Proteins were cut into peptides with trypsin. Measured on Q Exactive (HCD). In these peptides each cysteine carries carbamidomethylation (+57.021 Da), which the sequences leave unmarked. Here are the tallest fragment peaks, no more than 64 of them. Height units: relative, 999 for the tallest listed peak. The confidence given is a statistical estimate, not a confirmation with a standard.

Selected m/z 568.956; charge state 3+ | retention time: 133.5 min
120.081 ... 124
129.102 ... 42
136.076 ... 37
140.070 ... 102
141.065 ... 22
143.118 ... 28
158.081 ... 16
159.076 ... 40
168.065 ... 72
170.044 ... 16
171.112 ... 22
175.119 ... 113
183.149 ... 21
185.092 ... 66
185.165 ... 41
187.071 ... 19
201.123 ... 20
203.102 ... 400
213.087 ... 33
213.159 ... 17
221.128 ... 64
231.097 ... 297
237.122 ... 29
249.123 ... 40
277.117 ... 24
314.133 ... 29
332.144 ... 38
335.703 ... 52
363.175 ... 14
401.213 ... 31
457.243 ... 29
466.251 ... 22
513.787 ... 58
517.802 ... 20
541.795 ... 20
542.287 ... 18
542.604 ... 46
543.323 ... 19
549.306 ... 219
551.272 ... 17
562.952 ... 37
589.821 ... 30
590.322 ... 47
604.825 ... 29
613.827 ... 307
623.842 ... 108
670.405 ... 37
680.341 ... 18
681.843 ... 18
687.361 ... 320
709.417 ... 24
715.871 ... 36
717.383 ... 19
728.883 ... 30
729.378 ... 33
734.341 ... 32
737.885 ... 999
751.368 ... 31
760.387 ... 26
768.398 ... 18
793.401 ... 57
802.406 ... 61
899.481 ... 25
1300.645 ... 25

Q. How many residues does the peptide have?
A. 14 residues long.

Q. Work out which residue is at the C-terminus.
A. Arginine (R)

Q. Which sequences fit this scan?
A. TETFEALQDRIPER (confidence 0.99)

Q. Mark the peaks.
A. 120.081 immonium F, 175.119 y1, 203.102 a2, 213.087 b2-H2O, 221.128 internal TF-CO, 231.097 b2, 249.123 internal TF, 277.117 internal FE, 314.133 b3-H2O, 332.144 b3, 335.703 y5++, 401.213 y3, 457.243 y7++, 513.787 y8++, 549.306 y9++, 562.952 precursor-H2O+++, 604.825 y10-H2O++, 613.827 y10++, 670.405 y5, 687.361 y11++, 728.883 y12-H2O++, 729.378 y12-NH3++, 737.885 y12++, 768.398 y6-NH3, 793.401 y13-H2O++, 802.406 y13++

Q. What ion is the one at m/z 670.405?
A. The annotation at m/z 670.405 is y5, which stands for the last 5 residues (RIPER), charge 1+.